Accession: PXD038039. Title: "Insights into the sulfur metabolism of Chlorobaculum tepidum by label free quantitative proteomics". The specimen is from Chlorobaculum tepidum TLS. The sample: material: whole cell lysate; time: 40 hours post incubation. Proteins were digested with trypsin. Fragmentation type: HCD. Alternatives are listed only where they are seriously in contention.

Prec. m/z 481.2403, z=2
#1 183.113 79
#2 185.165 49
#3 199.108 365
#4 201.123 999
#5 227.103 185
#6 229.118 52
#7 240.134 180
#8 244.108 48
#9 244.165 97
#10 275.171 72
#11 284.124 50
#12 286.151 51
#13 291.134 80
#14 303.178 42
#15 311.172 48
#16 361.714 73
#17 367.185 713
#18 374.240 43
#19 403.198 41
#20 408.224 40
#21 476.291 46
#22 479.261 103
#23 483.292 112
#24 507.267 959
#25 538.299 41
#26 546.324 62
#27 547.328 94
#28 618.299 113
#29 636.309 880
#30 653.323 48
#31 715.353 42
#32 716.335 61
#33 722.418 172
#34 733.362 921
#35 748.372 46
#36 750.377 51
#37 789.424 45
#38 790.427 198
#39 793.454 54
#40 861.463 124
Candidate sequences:
  DLPEGFQR (almost certain)
Modified residues: none
Chemical formula: C42H64N12O14
Calculated mass: 960.4665 Da
Precursor mass error: -0.5 ppm
Explained intensity: 73%
Cleavages seen: 4 of 7
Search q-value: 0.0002
Organism: Chlorobaculum tepidum
Observed mass: 960.466 Da
Order not shown by the fragments: D1-L2, G5-F6, Q7-R8
Interpreted peaks: [(303.18, "y2"), (507.27, "y4"), (636.31, "y5"), (733.36, "y6"), (367.19, "y6++"), (229.12, "b2"), (286.15, "y2-NH3"), (618.30, "y5-H2O"), (715.35, "y6-H2O"), (716.34, "y6-NH3"), (201.12, "a2"), (199.11, "internal PE-CO"), (227.10, "internal PE"), (284.12, "internal PEG")]
Probable co-eluting peptide: VAGWATVGAK, charge 2, m/z 480.27; its peaks: y3 275.17, y4 374.24, y6 546.32, y8 789.42